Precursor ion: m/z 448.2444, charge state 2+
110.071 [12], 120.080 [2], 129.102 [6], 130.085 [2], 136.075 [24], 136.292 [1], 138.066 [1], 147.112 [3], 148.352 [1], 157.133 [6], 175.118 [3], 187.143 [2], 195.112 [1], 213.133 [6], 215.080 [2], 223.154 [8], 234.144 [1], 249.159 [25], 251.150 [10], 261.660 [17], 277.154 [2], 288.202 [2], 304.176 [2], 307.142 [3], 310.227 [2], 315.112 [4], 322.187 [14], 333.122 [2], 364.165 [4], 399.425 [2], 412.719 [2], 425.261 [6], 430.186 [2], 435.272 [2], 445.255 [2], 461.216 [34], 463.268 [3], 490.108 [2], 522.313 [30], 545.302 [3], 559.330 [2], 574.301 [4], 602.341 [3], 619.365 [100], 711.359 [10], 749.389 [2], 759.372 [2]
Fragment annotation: 461.216 y4; 322.187 b3; 110.071 imm. H; 711.359 y6; 129.102 y1-H2O; 157.133 a2; 574.301 y5; 315.112 int PGC(cam); 364.165 y3; 307.142 y2; 147.112 y1; 304.176 b3-H2O; 130.085 y1-NH3; 435.272 b4; 412.719 y7++
Call: ALHIPGC(cam)K, 0.99
Modified residues: carbamidomethylation on C7 | Theoretical neutral mass: 894.4746 Da | Precursor error: -0.3 ppm | Matched intensity: 29% | Neutral mass: 894.474 Da | Stretches of unproven order: none

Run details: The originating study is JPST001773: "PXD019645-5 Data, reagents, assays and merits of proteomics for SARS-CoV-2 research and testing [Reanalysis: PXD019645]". Enzyme: trypsin. Run on Orbitrap Fusion Lumos.